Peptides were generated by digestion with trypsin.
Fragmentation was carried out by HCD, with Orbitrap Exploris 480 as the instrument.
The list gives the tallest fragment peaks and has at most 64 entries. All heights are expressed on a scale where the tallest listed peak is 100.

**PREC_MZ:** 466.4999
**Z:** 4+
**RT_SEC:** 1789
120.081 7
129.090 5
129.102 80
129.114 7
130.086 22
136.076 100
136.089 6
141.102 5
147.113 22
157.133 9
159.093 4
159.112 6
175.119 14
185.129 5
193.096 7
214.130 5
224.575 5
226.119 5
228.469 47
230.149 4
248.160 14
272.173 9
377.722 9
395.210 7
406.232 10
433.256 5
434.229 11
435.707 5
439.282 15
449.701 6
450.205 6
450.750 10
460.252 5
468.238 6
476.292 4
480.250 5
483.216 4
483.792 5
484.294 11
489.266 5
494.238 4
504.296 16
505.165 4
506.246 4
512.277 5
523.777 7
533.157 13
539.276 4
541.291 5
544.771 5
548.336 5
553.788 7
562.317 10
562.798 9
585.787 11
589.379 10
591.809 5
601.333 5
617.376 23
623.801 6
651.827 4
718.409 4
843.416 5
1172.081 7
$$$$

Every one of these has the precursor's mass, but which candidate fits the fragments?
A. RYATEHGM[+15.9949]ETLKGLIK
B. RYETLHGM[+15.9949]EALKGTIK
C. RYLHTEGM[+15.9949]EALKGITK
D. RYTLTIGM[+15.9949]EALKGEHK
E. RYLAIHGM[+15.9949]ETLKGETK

E
b and y ions with a match: 1 for A, 1 for B, 4 for C, 1 for D and 10 for E.

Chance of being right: 99%
Marked peaks: 147.11 is y1, 248.16 is y2, 434.23 is y4, 562.32 is y5, 433.26 is b3, 504.30 is b4, 617.38 is b5, 377.72 is b6^2, 406.23 is b7^2, 539.28 is b14^3, 129.10 is y1-18, 130.09 is y1-17, 230.15 is y2-18, 585.79 is b10-18^2, 129.11 is a1, 589.38 is a5, 136.08 is Y immonium